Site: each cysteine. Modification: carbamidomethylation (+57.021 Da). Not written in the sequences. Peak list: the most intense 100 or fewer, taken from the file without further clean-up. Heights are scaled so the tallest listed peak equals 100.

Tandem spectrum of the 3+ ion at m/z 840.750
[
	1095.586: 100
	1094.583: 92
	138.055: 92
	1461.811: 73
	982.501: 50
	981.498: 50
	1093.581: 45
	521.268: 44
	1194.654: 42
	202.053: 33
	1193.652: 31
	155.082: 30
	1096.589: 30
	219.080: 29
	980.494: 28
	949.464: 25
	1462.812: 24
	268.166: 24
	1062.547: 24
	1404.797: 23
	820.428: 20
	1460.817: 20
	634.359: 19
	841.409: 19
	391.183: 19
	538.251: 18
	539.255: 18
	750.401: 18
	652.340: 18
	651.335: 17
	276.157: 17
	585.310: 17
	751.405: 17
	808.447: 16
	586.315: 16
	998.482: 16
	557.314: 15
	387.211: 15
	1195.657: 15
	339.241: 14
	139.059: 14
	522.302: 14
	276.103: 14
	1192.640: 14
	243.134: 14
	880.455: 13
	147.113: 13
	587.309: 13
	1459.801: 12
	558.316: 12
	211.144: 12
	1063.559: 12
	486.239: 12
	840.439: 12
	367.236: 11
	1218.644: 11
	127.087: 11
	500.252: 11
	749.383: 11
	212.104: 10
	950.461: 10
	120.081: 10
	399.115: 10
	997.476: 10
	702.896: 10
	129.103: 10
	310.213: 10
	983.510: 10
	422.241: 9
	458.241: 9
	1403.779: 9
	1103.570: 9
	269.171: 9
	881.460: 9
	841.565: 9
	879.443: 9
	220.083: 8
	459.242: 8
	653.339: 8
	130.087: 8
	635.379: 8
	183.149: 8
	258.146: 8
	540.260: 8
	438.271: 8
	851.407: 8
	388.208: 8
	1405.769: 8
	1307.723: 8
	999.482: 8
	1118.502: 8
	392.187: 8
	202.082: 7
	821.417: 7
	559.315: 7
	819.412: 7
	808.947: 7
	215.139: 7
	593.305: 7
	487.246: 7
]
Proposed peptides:
  SNSSLESNLEGLAGVLEADLPNYK | 90%
Molecular formula: C108H174N28O41
Theoretical neutral mass: 2519.2391 Da
Backbone bonds with an ion: 11 of 23
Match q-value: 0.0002
Protein match: Nuclear cap-binding protein subunit 1 (NCBP1, Q5ZJZ6)
Residues: 44-67
Organism: Gallus gallus
Observed mass: 2519.228 Da
Order taken from the database: S1-N2, S3-E10, L12-A13, G14-V15, P21-Y23
Peak labels: y1-H2O at 129.103; y1-NH3 at 130.087; y1 at 147.113; b2 at 202.082; y4 at 521.268; y5 at 634.359; y6 at 749.383; y7 at 820.428; y8 at 949.464; y8+i at 950.461; y9 at 1062.547; y9+i at 1063.559; b11 at 1118.502; y11 at 1218.644; y14 at 1459.801; y14+i at 1460.817

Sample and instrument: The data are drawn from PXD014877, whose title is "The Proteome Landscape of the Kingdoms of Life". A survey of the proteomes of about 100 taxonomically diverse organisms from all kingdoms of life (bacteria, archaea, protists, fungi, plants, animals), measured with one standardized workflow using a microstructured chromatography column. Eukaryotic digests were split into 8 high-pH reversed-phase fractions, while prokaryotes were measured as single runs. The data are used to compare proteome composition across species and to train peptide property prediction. The sample: organism: Gallus gallus; fraction: high-pH fraction 7. The digesting enzyme was trypsin. MS instrument: Q Exactive | fragmentation: HCD.